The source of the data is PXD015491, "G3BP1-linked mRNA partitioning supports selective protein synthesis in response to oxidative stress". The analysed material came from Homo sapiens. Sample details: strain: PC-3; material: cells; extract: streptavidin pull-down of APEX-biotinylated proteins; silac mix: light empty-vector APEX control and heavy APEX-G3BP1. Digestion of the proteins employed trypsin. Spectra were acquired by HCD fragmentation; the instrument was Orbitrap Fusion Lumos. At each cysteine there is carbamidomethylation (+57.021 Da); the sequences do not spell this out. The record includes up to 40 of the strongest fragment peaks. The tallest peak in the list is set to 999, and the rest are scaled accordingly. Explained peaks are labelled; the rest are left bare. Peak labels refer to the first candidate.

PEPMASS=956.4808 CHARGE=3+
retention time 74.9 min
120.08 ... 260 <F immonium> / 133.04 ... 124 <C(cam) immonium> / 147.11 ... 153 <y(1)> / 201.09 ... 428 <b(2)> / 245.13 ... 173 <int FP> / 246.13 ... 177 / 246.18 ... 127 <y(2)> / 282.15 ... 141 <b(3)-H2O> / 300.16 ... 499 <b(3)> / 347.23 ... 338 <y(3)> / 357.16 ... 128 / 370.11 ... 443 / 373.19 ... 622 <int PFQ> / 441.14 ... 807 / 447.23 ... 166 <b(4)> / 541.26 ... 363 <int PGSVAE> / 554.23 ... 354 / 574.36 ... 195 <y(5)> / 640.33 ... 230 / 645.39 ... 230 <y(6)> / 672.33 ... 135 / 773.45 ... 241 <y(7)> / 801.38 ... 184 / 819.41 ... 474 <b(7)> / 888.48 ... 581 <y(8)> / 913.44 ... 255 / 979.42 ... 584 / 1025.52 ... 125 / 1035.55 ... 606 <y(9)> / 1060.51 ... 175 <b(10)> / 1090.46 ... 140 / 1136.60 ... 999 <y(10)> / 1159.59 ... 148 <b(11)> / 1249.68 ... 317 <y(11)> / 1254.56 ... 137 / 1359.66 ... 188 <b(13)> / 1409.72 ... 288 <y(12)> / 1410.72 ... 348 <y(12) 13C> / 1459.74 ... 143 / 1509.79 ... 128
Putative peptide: EAVFPFQPGSVAEVCITFDQANLTVK (firm, 99%)
Calculated monoisotopic mass: 2866.4211 Da
Precursor mass error: -0.2 ppm
Share of listed intensity explained: 67%
Bond coverage: 18 of 25
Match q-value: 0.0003
Organism: Homo sapiens
Precursor neutral mass: 2866.421 Da